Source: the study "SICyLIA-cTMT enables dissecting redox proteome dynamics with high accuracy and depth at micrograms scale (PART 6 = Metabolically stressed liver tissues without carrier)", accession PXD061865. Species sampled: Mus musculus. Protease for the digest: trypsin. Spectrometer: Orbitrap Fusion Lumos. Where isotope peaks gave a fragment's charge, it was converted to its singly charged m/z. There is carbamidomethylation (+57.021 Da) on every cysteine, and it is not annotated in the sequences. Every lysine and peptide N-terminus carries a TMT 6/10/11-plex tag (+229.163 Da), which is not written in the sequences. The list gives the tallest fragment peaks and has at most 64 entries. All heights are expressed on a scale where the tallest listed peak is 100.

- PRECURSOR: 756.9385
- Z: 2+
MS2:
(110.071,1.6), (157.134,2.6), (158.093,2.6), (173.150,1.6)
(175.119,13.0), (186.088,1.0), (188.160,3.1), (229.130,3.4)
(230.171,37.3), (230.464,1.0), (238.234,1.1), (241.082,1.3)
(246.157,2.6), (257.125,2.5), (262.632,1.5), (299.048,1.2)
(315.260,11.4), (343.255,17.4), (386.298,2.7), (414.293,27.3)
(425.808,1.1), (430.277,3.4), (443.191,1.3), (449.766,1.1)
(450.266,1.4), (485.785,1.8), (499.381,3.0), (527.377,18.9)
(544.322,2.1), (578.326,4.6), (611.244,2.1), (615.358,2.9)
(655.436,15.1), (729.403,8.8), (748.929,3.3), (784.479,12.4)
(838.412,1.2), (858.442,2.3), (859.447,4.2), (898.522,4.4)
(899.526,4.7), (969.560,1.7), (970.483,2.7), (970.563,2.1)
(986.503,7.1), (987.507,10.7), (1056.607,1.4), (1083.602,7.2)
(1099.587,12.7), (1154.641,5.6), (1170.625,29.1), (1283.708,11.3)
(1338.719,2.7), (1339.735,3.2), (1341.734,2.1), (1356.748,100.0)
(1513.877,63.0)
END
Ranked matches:
1) LAIQENANALAR, probability 99%
Modified residues: only the fixed ones | Formula: C62[13C]4H114N19[15N]O20 | Theoretical neutral mass: 1511.8623 Da | Precursor error: +0.1 ppm | Share of listed intensity explained: 53% | Backbone bonds with an ion: 11 of 11 | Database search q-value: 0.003 | Organism: Mus musculus | Residues whose order the peaks leave open: none
Assigned peaks: y1 175.119, y2 246.157, y4 430.277, y5 544.322, y6 615.358, y7 729.403, y8 858.442, y9 986.503, y10 1099.587, y11 1170.625, b1 343.255, b2 414.293, b3 527.377, b4 655.436, b5 784.479, b6 898.522, b7 969.560, b8 1083.602, b9 1154.641, y1-NH3 158.093, y2-NH3 229.130, a1 315.260, a2 386.298, a3 499.381, internal NA 186.088, internal ANA 257.125, internal QENA 443.191, cleaved tag 230.171, b6 iso1 899.526